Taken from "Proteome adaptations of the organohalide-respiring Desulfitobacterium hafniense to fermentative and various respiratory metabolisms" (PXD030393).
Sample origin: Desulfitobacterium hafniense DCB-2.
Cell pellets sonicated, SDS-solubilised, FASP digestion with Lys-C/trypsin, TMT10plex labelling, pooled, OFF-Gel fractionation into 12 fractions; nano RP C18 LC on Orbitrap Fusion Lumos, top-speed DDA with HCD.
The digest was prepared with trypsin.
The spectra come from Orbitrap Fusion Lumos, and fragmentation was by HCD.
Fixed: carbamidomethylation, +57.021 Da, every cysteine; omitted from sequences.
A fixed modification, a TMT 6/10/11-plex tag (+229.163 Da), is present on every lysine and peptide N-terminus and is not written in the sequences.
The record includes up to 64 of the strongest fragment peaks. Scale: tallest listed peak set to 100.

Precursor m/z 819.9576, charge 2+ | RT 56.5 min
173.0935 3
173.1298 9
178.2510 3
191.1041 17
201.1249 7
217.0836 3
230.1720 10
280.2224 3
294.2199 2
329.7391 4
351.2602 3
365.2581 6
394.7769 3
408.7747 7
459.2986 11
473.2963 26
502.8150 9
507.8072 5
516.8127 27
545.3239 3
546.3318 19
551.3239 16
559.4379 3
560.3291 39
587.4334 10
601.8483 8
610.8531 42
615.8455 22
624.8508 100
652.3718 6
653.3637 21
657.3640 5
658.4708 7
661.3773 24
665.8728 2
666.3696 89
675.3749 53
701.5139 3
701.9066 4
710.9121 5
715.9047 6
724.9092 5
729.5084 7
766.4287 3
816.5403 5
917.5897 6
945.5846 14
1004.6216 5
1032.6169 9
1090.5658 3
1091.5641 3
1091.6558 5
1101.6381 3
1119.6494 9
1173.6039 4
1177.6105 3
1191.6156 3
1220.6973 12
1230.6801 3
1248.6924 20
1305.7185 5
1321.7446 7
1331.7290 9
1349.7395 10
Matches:
- KAASESSETVTA, 0.99
Modified residues: only the fixed ones | Mass error: +7.8 ppm | Matched intensity: 70% | Bonds covered: 10 of 11 | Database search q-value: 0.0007 | Protein's organism: Desulfitobacterium hafniense | Order not fixed by the main ion series: T11-A12
Peak labels:
m/z 173.0935: y2-H2O
m/z 173.1298: TV-CO internal
m/z 191.1041: y2
m/z 201.1249: TV internal
m/z 217.0836: SE internal
m/z 230.1720: intact tag
m/z 507.8072: b6-H2O++
m/z 516.8127: b6++
m/z 551.3239: b7-H2O++
m/z 559.4379: a1
m/z 560.3291: b7++
m/z 587.4334: b1
m/z 615.8455: b8-H2O++
m/z 624.8508: b8++
m/z 658.4708: b2
m/z 666.3696: b9-H2O++
m/z 675.3749: b9++
m/z 701.5139: a3
m/z 715.9047: b10-H2O++
m/z 724.9092: b10++
m/z 729.5084: b3
m/z 766.4287: b11-H2O++
m/z 816.5403: b4
m/z 917.5897: a5
m/z 945.5846: b5
m/z 1004.6216: a6
m/z 1032.6169: b6
m/z 1091.6558: a7
m/z 1101.6381: b7-H2O
m/z 1119.6494: b7
m/z 1220.6973: a8
m/z 1230.6801: b8-H2O
m/z 1248.6924: b8
m/z 1321.7446: a9
m/z 1331.7290: b9-H2O
m/z 1349.7395: b9